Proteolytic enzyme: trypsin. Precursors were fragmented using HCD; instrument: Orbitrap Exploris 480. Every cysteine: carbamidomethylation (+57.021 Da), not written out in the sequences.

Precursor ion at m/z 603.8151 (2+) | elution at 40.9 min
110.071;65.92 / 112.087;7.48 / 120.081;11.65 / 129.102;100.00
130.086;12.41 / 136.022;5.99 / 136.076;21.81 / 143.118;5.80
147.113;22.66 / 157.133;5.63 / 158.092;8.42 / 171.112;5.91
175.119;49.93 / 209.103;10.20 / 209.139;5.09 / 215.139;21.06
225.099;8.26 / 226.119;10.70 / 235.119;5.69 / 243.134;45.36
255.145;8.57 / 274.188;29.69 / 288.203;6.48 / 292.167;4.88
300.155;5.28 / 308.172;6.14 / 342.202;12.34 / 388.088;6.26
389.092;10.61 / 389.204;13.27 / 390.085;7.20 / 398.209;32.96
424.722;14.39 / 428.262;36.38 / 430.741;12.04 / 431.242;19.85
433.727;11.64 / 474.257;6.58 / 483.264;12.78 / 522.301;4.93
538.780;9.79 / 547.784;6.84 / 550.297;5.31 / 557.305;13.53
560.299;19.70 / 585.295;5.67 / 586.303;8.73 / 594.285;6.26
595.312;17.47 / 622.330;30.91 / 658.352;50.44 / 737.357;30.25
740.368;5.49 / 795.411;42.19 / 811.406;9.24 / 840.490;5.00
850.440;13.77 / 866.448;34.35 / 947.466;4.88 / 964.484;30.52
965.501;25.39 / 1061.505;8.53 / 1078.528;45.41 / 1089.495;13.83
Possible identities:
1) KNNLDNGYIR, high, 99%
Modified residues: none
Precursor mass error: +0.3 ppm
Intensity explained: 25%
Bonds covered: 7 of 9
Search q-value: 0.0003
Residues whose order the peaks leave open: N6-Y8
What each peak is: 112.087 imm(R-NH3), 136.076 imm(Y), 158.092 y1-NH3, 175.119 y1, 226.119 b2-NH3, 288.203 y2, 557.305 a5, 585.295 b5, 622.330 y5, 737.357 y6, 850.440 y7, 947.466 y8-NH3, 964.484 y8, 1061.505 y9-NH3, 1078.528 y9